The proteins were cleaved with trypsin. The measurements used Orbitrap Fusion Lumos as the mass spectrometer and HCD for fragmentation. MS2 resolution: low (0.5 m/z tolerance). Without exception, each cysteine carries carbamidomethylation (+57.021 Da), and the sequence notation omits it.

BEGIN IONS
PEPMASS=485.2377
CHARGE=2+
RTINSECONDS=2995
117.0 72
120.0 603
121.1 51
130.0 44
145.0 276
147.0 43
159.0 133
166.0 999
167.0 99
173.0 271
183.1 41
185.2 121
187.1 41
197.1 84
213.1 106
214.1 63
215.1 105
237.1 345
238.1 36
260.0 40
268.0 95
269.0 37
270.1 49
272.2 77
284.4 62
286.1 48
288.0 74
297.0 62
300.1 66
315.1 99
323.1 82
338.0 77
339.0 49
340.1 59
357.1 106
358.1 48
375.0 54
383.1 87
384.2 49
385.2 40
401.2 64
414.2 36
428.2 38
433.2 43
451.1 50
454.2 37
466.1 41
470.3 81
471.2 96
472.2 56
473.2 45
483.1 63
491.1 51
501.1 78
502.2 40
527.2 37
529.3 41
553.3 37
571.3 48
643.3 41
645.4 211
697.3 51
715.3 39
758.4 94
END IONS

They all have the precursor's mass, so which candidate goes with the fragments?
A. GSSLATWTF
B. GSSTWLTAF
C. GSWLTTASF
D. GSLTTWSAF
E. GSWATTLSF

B fits best. Matched ions (b and y): 2 for A, 5 for B, 2 for C, 3 for D and 2 for E.

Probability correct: 99%
Marked peaks: y1 166.0 | y2 237.1 | y3 338.0 | b2 145.0 | y4-H2O 433.2 | b4-H2O 315.1 | b5-H2O 501.1 | b7-H2O 715.3 | a2 117.0 | imm. F 120.0 | imm. W 159.0